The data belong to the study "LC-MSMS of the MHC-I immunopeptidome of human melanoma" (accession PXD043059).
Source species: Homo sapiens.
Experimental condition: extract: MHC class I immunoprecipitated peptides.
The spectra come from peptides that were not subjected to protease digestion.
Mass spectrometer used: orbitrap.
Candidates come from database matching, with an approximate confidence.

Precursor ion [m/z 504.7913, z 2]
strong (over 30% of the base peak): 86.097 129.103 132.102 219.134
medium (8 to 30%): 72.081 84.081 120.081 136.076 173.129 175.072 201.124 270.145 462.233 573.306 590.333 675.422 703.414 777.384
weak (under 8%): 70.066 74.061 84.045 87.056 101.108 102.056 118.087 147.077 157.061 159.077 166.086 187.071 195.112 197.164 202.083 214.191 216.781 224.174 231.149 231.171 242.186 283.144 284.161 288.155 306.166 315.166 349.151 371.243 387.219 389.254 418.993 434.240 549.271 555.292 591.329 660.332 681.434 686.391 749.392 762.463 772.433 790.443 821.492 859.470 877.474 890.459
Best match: KIFSNISSI (0.99)
Modifications: none
Chemical formula: C46H77N11O14
Theoretical neutral mass: 1007.5651 Da
Precursor mass error: +2.9 ppm
Share of listed intensity explained: 70%
Bonds covered: 6 of 8
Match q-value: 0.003
Protein match: FYVE, RhoGEF and PH domain-containing protein 4 (FGD4, Q96M96)
Organism: Homo sapiens
Neutral mass: 1007.568 Da
Order not shown by the fragments: K1-I2, S4-N5
Ions assigned: L/I immonium at 86.097, y1 at 132.102, y2 at 219.134, K-NH3 immonium at 84.081, b5-NH3 at 573.306, b5 at 590.333, b6 at 703.414, F immonium at 120.081, internal SS at 175.072, a6 at 675.422, y2-H2O at 201.124, internal IFSN at 462.233, internal FSN at 349.151, b7 at 790.443, b7-H2O at 772.433, internal SNI at 315.166, b6-NH3 at 686.391, b2 at 242.186, b8 at 877.474, internal SS-CO at 147.077, internal SN at 202.083, b3 at 389.254, y3 at 306.166, y7-H2O at 749.392, a2 at 214.191, N immonium at 87.056, internal SS-H2O at 157.061, b3-H2O at 371.243, y3-H2O at 288.155, b8-H2O at 859.470, b2-H2O at 224.174, a1 at 101.108, b7-NH3++ at 387.219